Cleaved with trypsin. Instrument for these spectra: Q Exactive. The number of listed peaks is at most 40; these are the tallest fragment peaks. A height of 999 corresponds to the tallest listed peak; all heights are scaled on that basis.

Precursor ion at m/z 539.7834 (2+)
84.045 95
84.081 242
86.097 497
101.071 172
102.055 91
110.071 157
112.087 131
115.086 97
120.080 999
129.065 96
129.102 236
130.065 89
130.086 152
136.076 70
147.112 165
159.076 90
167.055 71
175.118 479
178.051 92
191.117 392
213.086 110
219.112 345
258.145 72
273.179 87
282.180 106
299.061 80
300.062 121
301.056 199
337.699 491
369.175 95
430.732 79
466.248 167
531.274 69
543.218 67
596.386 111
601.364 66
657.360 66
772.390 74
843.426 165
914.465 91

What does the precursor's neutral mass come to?
1077.552 Da, from (m/z − 1.00728) × 2.

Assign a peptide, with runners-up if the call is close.
FAADETLRR
Reliability: secure

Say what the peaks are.
y1 175.118
y4++ 273.179
y5++ 337.699
y7++ 430.732
y8++ 466.248
b2 219.112
y5-NH3 657.360
y6-NH3 772.390
y7-NH3 843.426
y8-NH3 914.465
a2 191.117
precursor-NH3++ 531.274
imm E-H2O 84.045
imm L/I 86.097
imm E 102.055
imm R-NH3 112.087
imm F 120.080

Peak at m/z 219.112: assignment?
Assignment for m/z 219.112: b2, i.e. the first 2 residues (FA), charge 1+.

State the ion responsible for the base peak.
The peak at m/z 120.080 is the ion imm F, which here means the immonium ion of phenylalanine.